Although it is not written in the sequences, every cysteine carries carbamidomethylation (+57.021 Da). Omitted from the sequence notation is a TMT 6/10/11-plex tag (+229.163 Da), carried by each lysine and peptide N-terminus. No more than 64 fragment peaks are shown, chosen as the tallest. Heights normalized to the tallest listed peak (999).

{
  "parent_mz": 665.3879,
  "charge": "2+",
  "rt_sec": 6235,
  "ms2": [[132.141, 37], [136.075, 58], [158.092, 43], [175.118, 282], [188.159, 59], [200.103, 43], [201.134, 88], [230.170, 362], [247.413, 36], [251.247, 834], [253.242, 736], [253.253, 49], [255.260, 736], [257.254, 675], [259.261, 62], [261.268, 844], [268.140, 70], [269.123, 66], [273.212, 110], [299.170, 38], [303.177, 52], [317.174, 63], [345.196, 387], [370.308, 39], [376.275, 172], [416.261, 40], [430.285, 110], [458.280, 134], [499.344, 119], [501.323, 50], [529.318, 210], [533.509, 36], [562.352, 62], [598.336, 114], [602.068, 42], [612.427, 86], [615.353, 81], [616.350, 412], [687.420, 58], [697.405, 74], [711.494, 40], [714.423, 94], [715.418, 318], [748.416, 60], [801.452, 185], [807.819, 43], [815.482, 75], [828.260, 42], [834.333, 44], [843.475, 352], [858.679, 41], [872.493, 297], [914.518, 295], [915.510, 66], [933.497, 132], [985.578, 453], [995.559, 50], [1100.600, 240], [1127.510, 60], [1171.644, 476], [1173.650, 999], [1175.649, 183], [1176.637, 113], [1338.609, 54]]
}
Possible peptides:
  DLASVQALQR, probability 99%
PTMs: only the fixed ones
Formula: C54[13C]4H101N16[15N]O18
Intensity explained: 37%
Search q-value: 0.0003
Protein match: Spectrin alpha (MGAL_10B045158, A0A8B6D810)
Measured neutral mass: 1328.761 Da
Order taken from the database: none
Interpreted peaks: y1-NH3 158.092; y1 175.118; whole tag 230.170; internal-VQA 299.170; y2 303.177; b1 345.196; y3 416.261; a2 430.285; b2 458.280; a3 501.323; b3 529.318; b4-H2O 598.336; y5 615.353; b4 616.350; a5 687.420; b5-H2O 697.405; y6 714.423; b5 715.418; y7 801.452; a6 815.482; b6 843.475; y8 872.493; b7 914.518; y9 985.578

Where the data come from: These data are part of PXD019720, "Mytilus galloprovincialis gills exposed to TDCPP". The specimen is from Mytilus galloprovincialis. Sample details: run type: fraction series; material: gills; mixed conditions: control, solvent control (acetone) and TDCPP 10 µg/L at 7 and 28 days; extract: high pH reversed-phase peptide fraction; fraction: fraction 4. The proteins had been digested by trypsin. Recorded on LTQ Orbitrap Elite.